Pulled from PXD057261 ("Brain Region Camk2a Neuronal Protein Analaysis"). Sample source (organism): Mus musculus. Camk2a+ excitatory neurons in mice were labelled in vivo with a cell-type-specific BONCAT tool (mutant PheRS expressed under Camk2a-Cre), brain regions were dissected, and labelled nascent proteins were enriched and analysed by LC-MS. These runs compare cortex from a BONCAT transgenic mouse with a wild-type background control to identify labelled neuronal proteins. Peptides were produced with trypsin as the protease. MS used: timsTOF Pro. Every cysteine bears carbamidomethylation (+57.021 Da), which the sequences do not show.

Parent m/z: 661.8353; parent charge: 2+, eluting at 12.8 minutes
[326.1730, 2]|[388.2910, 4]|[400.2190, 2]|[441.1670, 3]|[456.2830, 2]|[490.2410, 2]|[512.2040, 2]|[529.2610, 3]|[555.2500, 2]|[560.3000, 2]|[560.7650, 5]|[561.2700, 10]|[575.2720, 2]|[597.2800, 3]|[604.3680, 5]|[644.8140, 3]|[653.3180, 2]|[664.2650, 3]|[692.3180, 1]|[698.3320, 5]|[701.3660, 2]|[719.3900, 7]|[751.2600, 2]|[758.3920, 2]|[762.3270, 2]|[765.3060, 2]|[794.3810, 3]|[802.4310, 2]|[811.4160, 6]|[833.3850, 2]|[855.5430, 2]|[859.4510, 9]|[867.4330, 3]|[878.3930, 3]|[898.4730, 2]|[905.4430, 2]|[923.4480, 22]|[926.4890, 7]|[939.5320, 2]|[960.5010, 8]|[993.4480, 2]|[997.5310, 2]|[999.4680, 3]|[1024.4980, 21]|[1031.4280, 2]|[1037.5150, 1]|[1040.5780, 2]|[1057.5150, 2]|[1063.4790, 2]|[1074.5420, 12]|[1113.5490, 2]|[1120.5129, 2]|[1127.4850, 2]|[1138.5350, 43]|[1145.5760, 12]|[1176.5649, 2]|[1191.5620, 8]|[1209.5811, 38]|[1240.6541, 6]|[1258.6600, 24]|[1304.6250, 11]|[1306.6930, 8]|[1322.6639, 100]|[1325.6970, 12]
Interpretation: IANTGM(+15.99)DTDKIK (confidence 0.99)
Modifications: oxidation on M6; Formula: C54H95N15O21S; Monoisotopic mass: 1321.6548 Da; Precursor error: +1.0 ppm; Explained intensity: 69%; Bond coverage: 9 of 11; Taxon: Mus musculus; Cleavage: one end was not made by the enzyme; Stretches of unproven order: G5-M6, T8-D9
Assignments: 388.2910 y3 | 604.3680 y5 | 719.3900 y6 | 923.4480 y8 | 1024.4980 y9 | 1138.5350 y10 | 1209.5811 y11 | 400.2190 b4 | 1063.4790 b10 | 1176.5649 b11 | 802.4310 y7-64 | 859.4510 y8-64 | 905.4430 y8-18 | 960.5010 y9-64 | 1074.5420 y10-64 | 1120.5129 y10-18 | 560.7650 y10-18^2 | 561.2700 y10-17^2 | 1145.5760 y11-64 | 1191.5620 y11-18 | 999.4680 b10-64 | 653.3180 prec-17^2 | 1322.6639 prec